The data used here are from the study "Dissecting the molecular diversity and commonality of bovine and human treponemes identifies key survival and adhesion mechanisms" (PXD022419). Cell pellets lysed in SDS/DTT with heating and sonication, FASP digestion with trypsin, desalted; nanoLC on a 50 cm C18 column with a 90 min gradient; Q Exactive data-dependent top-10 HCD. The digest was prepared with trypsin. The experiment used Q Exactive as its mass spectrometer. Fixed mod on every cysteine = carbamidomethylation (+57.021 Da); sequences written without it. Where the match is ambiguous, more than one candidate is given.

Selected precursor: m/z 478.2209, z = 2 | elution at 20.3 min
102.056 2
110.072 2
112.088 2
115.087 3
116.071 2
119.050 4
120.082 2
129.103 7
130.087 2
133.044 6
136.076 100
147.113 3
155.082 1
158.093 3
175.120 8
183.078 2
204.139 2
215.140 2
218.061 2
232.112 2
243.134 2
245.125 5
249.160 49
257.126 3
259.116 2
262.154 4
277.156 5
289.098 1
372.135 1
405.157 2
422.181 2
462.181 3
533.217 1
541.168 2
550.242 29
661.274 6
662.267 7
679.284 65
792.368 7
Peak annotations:
- y1, 175.120
- y2, 262.154
- y3, 422.181
- y5, 550.242
- y6, 679.284
- y7, 792.368
- b2, 277.156
- y1-17, 158.093
- y2-17, 245.125
- y3-17, 405.157
- y4-17, 462.181
- y5-17, 533.217
- y6-18, 661.274
- y6-17, 662.267
- a2, 249.160
- internal-IE-28, 215.140
- internal-GC, 218.061
- internal-IE, 243.134
- internal-AGC, 289.098
- imm. E, 102.056
- imm. R-17, 112.088
- imm. C(cam), 133.044
- imm. Y, 136.076
Assignment: YIEAGCSR
Probability: 99%
Not ruled out: none close
PTMs: only the fixed ones | Chemical formula: C39H62N12O14S | Error: +4.5 ppm | Explained intensity: 89% | Bond coverage: 6 of 7 | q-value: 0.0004 | Measured neutral mass: 954.427 Da